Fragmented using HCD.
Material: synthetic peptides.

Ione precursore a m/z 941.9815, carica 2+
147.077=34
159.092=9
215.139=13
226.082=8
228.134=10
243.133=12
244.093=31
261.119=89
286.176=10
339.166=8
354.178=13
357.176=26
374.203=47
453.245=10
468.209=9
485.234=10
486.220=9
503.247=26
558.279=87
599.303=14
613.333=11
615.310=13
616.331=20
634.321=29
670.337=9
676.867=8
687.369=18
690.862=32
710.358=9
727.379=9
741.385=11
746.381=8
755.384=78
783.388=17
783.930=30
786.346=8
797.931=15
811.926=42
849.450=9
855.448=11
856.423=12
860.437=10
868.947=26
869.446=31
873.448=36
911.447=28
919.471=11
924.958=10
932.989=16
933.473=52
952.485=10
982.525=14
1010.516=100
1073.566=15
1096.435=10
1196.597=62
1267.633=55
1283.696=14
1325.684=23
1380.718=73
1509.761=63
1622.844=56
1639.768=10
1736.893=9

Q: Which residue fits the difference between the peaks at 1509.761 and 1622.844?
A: The residue matching the gap of 113.083 is leucine or isoleucine (L/I), residue mass 113.084.

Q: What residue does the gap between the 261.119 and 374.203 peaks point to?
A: Observed 113.084, residue mass 113.084, matched to leucine or isoleucine (L/I).

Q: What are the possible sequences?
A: GRTGWPQQVWALELNQ
Posterior probability: 0.99

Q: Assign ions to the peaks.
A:
- y1, 147.08
- Imm-W, 159.09
- int. LE-28, 215.14
- int. QV, 228.13
- int. LE, 243.13
- y2-17, 244.09
- y2, 261.12
- int. PQQ, 354.18
- y3-17, 357.18
- y3, 374.20
- int. PQQV, 453.25
- y4-18, 485.23
- y4-17, 486.22
- y4, 503.25
- b5, 558.28
- y5-17, 599.30
- y5, 616.33
- b11^2, 634.32
- y6-17, 670.34
- y6, 687.37
- b12^2, 690.86
- int. PQQVWA, 710.36
- b13-18^2, 746.38
- b13^2, 755.38
- b7, 783.39
- b14^2, 811.93
- y7-17, 856.42
- b15-17^2, 860.44
- b15^2, 868.95
- b15^2 13C, 869.45
- y7, 873.45
- b8, 911.45
- precursor-17^2, 933.47
- a9, 982.53
- b9, 1010.52
- b10, 1196.60
- b11, 1267.63
- y11, 1325.68
- b12, 1380.72
- b13, 1509.76
- b14, 1622.84
- b15, 1736.89

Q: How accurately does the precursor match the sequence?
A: -0.1 ppm, based on a calculated m/z of 941.9816.

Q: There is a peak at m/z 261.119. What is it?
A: m/z: 261.119 | Ion: y2 | Description: the last 2 residues (NQ), charge 1+

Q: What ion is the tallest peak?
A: Ion b9 is the peak at m/z 1010.516: the first 9 residues (GRTGWPQQV), charge 1+.